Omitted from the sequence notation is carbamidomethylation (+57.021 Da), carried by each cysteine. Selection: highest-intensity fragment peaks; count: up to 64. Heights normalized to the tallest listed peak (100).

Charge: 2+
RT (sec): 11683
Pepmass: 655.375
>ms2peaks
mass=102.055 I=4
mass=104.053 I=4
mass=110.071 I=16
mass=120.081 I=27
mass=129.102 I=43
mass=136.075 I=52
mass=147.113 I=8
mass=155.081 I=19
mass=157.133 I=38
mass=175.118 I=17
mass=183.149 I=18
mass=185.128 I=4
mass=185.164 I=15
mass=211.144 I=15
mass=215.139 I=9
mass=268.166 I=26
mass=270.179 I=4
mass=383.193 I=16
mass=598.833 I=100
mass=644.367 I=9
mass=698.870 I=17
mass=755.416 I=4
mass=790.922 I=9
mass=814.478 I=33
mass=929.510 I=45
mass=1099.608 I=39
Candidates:
#1 LPGIDGLELLNR [0.99]
PTMs: none
Elemental formula: C58H100N16O18
Calculated monoisotopic mass: 1308.7402 Da
Explained intensity: 58%
Backbone bonds with an ion: 7 of 11
Source protein: C4-dicarboxylate transport transcriptional regulatory protein (dctD-II, Q88NY7)
Species: Pseudomonas putida
Measured neutral mass: 1308.735 Da
Residues whose order the peaks leave open: G6-L7, E8-N11
Peaks accounted for: 102.055 = imm E, 155.081 = int(PG), 175.118 = y1+, 183.149 = a2+, 211.144 = b2+, 268.166 = b3+, 383.193 = int(PGID), 598.833 = y11++, 644.367 = y5+, 814.478 = y7+, 929.510 = y8+, 1099.608 = y10+

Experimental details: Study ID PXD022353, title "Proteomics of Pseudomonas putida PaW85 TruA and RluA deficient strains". The sample material stems from Pseudomonas putida KT2440. Sample details: strain: PaW85 (KT2440 isogenic); material: whole cells; genotype: wild type; medium: M9 glucose + casamino acids; time: mid-log phase. Proteolytic enzyme: trypsin. Mass spectrometer used: LTQ Orbitrap XL.